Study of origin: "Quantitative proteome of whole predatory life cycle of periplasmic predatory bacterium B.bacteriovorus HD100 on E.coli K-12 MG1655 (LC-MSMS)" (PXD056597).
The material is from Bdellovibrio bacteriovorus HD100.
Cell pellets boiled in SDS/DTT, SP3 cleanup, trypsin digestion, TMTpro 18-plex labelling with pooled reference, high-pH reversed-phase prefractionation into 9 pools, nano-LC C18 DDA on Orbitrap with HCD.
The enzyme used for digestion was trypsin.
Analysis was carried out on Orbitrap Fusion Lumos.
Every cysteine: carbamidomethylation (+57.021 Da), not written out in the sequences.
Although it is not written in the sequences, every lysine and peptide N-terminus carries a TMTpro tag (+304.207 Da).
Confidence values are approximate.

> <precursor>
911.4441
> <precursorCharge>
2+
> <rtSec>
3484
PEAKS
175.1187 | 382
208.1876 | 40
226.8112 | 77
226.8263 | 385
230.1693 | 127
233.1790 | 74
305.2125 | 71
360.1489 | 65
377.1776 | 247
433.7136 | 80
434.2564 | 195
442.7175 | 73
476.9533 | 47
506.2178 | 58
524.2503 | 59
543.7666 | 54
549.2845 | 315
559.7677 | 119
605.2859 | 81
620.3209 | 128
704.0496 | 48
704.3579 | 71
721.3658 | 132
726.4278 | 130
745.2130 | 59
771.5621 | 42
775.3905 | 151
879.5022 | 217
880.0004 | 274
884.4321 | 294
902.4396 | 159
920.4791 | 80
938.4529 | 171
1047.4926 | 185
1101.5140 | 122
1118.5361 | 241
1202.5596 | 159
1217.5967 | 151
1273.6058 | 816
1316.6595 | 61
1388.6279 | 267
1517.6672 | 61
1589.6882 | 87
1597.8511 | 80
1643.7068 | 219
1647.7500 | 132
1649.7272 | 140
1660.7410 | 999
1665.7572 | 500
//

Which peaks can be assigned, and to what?
175.1187 → y1
377.1776 → y3
506.2178 → y4
605.2859 → y5
704.3579 → y6
775.3905 → y7
938.4529 → y8
1101.5140 → y9
1202.5596 → y10
1273.6058 → y11
1388.6279 → y12
434.2564 → b1
549.2845 → b2
620.3209 → b3
721.3658 → b4
884.4321 → b5
1047.4926 → b6
1118.5361 → b7
1217.5967 → b8
1316.6595 → b9
1647.7500 → b12
360.1489 → y3-NH3
902.4396 → p-H2O^2+
305.2125 → cleaved tag

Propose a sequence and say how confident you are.
EDATYYAVVESDR - very high, 99%